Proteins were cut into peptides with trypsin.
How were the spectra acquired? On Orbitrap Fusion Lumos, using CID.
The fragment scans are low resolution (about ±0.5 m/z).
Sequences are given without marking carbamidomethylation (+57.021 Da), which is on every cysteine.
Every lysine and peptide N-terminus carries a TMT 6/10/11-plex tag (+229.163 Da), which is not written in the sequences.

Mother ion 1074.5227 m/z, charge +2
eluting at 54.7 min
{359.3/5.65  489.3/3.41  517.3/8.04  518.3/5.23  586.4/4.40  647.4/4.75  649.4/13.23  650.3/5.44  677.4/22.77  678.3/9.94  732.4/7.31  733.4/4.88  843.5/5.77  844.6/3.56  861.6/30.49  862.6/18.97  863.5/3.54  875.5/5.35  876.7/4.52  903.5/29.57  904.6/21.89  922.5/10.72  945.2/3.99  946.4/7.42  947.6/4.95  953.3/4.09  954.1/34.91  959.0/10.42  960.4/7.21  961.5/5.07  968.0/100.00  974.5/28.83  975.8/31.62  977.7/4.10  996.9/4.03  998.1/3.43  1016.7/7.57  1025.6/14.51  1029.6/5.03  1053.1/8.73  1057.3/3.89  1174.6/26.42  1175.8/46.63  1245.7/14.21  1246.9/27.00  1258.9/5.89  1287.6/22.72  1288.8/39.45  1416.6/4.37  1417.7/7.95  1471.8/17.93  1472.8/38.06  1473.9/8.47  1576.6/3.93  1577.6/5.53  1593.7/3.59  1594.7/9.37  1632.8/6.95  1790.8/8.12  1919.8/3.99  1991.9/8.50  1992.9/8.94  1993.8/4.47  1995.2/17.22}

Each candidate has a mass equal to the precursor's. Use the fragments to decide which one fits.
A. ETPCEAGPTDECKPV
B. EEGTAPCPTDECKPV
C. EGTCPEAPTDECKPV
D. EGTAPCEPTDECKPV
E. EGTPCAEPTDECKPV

Answer C: EGTCPEAPTDECKPV.

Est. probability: 99%
Annotation: 732.4 is y4; 861.6 is y5; 1174.6 is y8; 1245.7 is y9; 1471.8 is y11; 359.3 is b1; 517.3 is b3; 677.4 is b4; 903.5 is b6; 974.5 is b7; 1287.6 is b10; 1416.6 is b11; 1576.6 is b12; 843.5 is y5-H2O; 489.3 is a3; 649.4 is a4; 875.5 is a6; 946.4 is a7; 678.3 is b4+i; 862.6 is y5+i; 904.6 is b6+i